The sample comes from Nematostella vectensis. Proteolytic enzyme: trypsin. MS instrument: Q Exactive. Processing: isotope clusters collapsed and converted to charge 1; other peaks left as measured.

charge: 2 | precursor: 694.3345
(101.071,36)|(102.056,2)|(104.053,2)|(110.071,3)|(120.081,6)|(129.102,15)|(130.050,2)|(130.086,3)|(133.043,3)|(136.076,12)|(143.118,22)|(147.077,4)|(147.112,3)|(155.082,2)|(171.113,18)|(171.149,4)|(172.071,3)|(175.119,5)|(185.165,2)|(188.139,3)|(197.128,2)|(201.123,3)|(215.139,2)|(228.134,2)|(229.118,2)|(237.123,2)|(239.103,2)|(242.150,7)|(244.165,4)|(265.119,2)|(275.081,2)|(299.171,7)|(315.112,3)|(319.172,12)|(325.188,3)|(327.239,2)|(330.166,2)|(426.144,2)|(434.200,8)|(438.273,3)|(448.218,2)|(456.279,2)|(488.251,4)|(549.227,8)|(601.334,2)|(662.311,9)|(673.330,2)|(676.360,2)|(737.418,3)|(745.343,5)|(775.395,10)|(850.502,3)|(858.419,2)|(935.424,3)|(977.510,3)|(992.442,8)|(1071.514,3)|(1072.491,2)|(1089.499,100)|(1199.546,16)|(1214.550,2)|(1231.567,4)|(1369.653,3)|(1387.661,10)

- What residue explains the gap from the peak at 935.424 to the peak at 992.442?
  Gap: 57.018 | Match: glycine (G) | Residue mass: 57.021

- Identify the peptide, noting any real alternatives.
  GLQPGC[+57.0215]LLDDGSR (firm)

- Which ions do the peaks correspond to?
  101.071 Imm-Q; 133.043 Imm-C(cam); 143.118 a2+; 155.082 internal PG; 171.113 b2+; 175.119 y1+; 201.123 internal LD-CO; 229.118 internal LD; 242.150 internal LQ; 299.171 b3+; 315.112 internal PGC[+57.0215]; 319.172 y3+; 434.200 y4+; 549.227 y5+; 662.311 y6+; 775.395 y7+; 935.424 y8+; 992.442 y9+; 1089.499 y10+; 1199.546 y11-H2O+; 1387.661 parent+

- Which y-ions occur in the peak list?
  y1, y3, y4, y5, y6, y7, y8, y9 and y10.

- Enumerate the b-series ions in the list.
  b2 and b3.

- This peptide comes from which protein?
  Peptidase M3A/M3B catalytic domain-containing protein (NEMVEDRAFT_v1g178888, A7RJZ8), residues 415 to 427.